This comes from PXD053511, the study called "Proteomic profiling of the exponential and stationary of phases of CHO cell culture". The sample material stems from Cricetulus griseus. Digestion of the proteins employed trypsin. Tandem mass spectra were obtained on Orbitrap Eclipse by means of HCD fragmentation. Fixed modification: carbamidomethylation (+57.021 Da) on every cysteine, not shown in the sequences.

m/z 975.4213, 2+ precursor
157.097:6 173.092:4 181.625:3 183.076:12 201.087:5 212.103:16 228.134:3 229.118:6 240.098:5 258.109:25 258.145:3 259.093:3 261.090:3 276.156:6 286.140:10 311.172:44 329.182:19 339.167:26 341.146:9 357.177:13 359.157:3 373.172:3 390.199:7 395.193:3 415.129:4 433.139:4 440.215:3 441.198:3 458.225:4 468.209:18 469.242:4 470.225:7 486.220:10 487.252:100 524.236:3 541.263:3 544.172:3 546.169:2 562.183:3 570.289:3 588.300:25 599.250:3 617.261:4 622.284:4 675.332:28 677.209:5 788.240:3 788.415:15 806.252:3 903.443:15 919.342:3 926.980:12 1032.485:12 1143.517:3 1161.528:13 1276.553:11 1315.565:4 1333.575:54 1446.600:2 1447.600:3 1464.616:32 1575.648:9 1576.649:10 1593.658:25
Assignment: EAGVEMGDEEDLSTPNEK (99%)
Modifications: none | Formula: C78H124N20O36S | Calculated mass: 1948.8208 Da | Precursor mass error: +3.7 ppm | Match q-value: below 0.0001
Matched peaks:
157.097 6 internal-GV
173.092 4 a2
181.625 3 ?
183.076 12 b2-H2O
201.087 5 b2
212.103 16 internal-PN
228.134 3 internal-AGV
229.118 6 internal-VE
240.098 5 b3-H2O
258.109 25 b3
258.145 3 y2-H2O
259.093 3 internal-EE
261.090 3 internal-EM
276.156 6 y2
286.140 10 internal-GVE
311.172 44 ?
329.182 19 a4
339.167 26 b4-H2O
341.146 9 internal-PNE
357.177 13 b4
359.157 3 ?
373.172 3 y3-NH3
390.199 7 y3
395.193 3 ?
415.129 4 ?
433.139 4 internal-EMGD
440.215 3 ?
441.198 3 ?
458.225 4 a5
468.209 18 b5-H2O
469.242 4 y4-H2O
470.225 7 y4-NH3
486.220 10 b5
487.252 100 y4
524.236 3 ?
541.263 3 ?
544.172 3 ?
546.169 2 ?
562.183 3 ?
570.289 3 y5-H2O
588.300 25 y5
599.250 3 b6-H2O
617.261 4 b6
622.284 4 ?
675.332 28 y6
677.209 5 ?
788.240 3 ?
788.415 15 y7
806.252 3 ?
903.443 15 y8
919.342 3 ?
926.980 12 ?
1032.485 12 y9
1143.517 3 y10-H2O
1161.528 13 y10
1276.553 11 y11
1315.565 4 y12-H2O
1333.575 54 y12
1446.600 2 y13-H2O
1447.600 3 y13-NH3
1464.616 32 y13
1575.648 9 y14-H2O
1576.649 10 y14-H2O 13C
1593.658 25 y14